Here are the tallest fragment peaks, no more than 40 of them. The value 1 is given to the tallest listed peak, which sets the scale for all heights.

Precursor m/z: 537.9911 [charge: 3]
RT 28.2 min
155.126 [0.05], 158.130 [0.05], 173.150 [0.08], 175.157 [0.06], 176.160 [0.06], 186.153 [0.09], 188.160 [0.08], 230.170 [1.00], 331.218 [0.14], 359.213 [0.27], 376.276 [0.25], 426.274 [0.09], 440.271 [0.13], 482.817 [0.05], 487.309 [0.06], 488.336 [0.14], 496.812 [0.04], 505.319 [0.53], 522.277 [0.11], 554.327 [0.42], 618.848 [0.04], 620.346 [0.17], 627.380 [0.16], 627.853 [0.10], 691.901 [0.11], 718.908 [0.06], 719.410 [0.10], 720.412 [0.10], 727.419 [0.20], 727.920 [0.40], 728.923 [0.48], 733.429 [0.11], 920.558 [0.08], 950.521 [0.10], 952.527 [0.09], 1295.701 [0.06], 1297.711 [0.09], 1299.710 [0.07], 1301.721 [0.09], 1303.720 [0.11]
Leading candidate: [TMT6plex]-EYK[TMT6plex]IDEK[TMT6plex]
How sure: very strong
Could also be: none
Modifications: a TMT 6/10/11-plex tag on the N-terminus, a TMT 6/10/11-plex tag on K3 and a TMT 6/10/11-plex tag on K7
Precursor error: +1.6 ppm
Cleavages seen: 6 of 6
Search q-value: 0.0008
Source protein: UV excision repair protein RAD23 homolog B (Rad23b, P54728)
Organism: Mus musculus
Measured neutral mass: 1610.951 Da
Residues the ladder does not order: none
Interpreted peaks:
230.17,cleaved tag
331.22,a1
359.21,b1
376.28,y1
440.27,b3^2
487.31,y2-18
496.81,b4^2
505.32,y2
522.28,b2
554.33,b5^2
618.85,b6^2
620.35,y3
627.38,y6^2
733.43,y4

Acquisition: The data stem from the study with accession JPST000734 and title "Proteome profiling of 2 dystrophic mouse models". Derived from Mus musculus. Sample details: strain: C57BL/6 background; material: tibialis anterior muscle; health: mixed: healthy and Duchenne muscular dystrophy models; time: 16 weeks of age; multiplexed genotypes: wild type, mdx, mdx52 (3 mice each); fraction: IEF fraction 64. Digestion of the proteins employed trypsin. The mass spectrometer used was Q Exactive, with HCD as the fragmentation method.